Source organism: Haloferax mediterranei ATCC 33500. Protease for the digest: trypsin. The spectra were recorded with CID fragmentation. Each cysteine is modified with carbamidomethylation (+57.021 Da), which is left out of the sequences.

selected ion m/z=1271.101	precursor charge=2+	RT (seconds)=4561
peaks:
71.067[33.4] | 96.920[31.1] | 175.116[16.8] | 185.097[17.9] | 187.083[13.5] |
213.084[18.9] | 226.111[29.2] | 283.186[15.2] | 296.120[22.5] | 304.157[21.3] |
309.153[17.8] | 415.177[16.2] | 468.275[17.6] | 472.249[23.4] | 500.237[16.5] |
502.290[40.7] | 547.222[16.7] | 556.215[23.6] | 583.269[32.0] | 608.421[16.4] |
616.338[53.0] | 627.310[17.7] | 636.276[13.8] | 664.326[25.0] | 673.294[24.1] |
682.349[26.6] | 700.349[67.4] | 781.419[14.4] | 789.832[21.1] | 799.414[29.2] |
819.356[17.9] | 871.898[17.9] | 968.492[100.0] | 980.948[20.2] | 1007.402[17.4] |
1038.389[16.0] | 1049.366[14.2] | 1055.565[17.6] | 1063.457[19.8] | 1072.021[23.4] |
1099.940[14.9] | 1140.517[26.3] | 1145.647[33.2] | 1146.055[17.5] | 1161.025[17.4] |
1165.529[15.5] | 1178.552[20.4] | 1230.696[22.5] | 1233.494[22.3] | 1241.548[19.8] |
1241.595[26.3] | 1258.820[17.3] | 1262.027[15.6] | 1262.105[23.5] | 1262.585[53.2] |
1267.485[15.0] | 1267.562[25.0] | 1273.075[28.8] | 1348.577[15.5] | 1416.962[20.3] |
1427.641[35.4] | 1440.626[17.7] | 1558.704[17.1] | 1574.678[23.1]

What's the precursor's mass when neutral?
Using (m/z − 1.00728) × 2, the mass is 2540.187 Da.

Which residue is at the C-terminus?
R, arginine.

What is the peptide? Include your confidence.
VSPDTTVVWEWTGN[Deamidated]GGTHNVVER
Match confidence: 0.98
Could also be: none found

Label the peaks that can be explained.
175.116 -> y1; 304.157 -> y2; 502.290 -> y4; 616.338 -> y5; 968.492 -> y9; 1140.517 -> y11; 1241.595 -> y12; 1427.641 -> y13; 871.898 -> y15(2+); 1072.021 -> y19(2+); 500.237 -> b5; 700.349 -> b7; 799.414 -> b8; 583.269 -> b6-H2O; 682.349 -> b7-H2O; 781.419 -> b8-H2O; 1262.105 -> prec-H2O(2+); 1262.585 -> prec-NH3(2+); 213.084 -> int. PD; 415.177 -> int. PDTT

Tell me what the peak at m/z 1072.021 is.
m/z 1072.021 is assigned as y19(2+), that is, the last 19 residues (TTVVWEWTGNGGTHNVVER), charge 2+.

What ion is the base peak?
mz=968.492; ion=y9; description=the last 9 residues (GGTHNVVER), charge 1+

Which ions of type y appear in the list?
y1, y2, y4, y5, y9, y11, y12, y13, y15 and y19.

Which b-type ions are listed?
b5, b7 and b8.